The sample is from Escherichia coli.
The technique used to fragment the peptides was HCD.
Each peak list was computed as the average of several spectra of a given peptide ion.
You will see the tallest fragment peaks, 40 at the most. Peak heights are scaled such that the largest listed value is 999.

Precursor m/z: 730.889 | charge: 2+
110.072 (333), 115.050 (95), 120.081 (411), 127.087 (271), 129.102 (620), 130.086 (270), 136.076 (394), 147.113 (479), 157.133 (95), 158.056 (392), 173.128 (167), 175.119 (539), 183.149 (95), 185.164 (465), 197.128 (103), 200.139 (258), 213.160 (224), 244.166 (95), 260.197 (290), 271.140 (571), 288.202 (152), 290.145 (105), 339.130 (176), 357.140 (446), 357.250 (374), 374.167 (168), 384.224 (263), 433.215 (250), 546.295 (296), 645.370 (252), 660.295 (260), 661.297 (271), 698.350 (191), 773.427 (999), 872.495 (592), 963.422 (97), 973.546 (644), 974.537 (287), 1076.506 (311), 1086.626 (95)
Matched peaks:
  175.119 y1
  433.215 y4
  546.295 y5
  645.370 y6
  773.427 y8
  872.495 y9
  973.546 y10
  1086.626 y11
  357.140 b3-H2O
  974.537 y10 isotope
Assignment: KSD[+43.9898]LTVGAVLSGNR, probability 0.99
Modified residues: carboxylation on D3
Species: Escherichia coli